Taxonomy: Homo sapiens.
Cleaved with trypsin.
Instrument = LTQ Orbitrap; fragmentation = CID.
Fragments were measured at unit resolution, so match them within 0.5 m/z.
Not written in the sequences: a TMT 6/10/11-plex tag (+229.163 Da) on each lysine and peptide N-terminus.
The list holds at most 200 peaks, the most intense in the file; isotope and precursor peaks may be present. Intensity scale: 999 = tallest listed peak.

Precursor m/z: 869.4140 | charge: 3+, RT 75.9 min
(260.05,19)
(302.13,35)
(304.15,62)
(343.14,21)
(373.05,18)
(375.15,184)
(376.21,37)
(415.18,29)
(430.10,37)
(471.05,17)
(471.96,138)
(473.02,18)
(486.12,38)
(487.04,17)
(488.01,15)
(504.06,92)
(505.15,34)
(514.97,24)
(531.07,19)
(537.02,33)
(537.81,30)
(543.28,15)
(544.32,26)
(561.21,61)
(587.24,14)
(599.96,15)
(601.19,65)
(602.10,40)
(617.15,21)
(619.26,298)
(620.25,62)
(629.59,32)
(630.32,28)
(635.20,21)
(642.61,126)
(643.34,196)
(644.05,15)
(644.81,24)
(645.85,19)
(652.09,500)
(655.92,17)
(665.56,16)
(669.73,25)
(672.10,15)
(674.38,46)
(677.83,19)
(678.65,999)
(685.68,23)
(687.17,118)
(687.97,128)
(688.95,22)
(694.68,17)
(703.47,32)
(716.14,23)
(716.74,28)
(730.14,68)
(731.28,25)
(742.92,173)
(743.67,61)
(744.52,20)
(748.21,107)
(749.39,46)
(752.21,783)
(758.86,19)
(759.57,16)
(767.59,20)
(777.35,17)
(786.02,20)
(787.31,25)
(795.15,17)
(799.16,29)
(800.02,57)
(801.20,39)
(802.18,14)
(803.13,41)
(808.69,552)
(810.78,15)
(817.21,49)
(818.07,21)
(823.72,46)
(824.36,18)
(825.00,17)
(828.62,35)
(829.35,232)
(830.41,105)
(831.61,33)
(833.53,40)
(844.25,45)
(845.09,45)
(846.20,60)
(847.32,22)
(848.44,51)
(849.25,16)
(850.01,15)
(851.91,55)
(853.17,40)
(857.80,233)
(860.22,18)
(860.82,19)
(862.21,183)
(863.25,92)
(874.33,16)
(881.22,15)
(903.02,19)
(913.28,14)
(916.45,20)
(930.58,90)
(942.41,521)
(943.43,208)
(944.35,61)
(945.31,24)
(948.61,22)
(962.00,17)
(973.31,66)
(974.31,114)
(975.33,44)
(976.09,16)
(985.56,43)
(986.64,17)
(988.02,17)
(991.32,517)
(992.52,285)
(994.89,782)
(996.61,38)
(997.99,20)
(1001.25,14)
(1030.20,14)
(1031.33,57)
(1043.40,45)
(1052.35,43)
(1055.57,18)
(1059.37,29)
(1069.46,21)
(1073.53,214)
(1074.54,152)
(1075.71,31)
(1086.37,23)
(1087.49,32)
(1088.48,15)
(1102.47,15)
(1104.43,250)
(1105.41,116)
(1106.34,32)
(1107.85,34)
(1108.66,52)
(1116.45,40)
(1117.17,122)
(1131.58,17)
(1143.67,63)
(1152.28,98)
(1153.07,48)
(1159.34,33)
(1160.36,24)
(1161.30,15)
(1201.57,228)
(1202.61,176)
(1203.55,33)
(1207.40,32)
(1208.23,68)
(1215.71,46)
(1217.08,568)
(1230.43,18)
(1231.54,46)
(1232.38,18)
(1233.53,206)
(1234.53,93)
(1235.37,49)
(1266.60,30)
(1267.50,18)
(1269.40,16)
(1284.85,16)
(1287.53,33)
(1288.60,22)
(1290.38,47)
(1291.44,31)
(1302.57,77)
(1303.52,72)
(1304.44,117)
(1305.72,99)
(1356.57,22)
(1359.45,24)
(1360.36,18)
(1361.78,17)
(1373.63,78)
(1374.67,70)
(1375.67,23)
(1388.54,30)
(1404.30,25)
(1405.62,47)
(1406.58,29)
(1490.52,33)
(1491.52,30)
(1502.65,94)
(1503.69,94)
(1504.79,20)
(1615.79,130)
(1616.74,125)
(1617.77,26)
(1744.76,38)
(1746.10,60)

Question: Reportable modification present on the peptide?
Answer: Modifications to report: none.

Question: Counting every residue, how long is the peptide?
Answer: Number of residues: 20.

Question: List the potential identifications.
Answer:
* ELDEIIMQTAEIENEDEAER - 0.99

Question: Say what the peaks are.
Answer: 304.15 is y2+ +ER; 375.15 is y3+ +A; 504.06 is y4+ +E; 619.26 is y5+ +D; 748.21 is y6+ +E; 862.21 is y7+ +N; 991.32 is y8+ +E; 1104.43 is y9+ +I; 1233.53 is y10+ +E; 1304.44 is y11+ +A; 1405.62 is y12+ +T; 829.35 is b5+; 942.41 is b6+ +I; 471.96 is b6++; 1073.53 is b7+ +M; 1201.57 is b8+ +Q; 1302.57 is b9+ +T; 1373.63 is b10+ +A; 687.17 is b10++; 1502.65 is b11+ +E; 752.21 is b11++; 1615.79 is b12+ +I; 808.69 is b12++; 1744.76 is b13+ +E; 994.89 is b15++ +NE; 1152.28 is b18++ +DEA; 844.25 is y7-H2O+; 973.31 is y8-H2O+; 974.31 is y8-NH3+; 678.65 is b10-H2O++; 742.92 is b11-H2O++; 376.21 is y3+ M+1; 505.15 is y4+ M+1; 620.25 is y5+ M+1; 749.39 is y6+ M+1; 830.41 is b5+ M+1; 863.25 is y7+ M+1; 943.43 is b6+ M+1; 975.33 is y8-NH3+ M+1; 1074.54 is b7+ M+1; 1105.41 is y9+ M+1; 1202.61 is b8+ M+1; 1234.53 is y10+ M+1; 1303.52 is b9+ M+1; 1374.67 is b10+ M+1; 1406.58 is y12+ M+1; 1503.69 is b11+ M+1; 1616.74 is b12+ M+1

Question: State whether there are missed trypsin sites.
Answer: Zero.

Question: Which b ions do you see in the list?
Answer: b5, b6, b7, b8, b9, b10, b11, b12, b13, b15 and b18.

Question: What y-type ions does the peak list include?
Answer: y2, y3, y4, y5, y6, y7, y8, y9, y10, y11 and y12.

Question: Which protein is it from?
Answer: Progesterone-induced-blocking factor 1 (PIBF1, Q8WXW3), residues 536 to 555.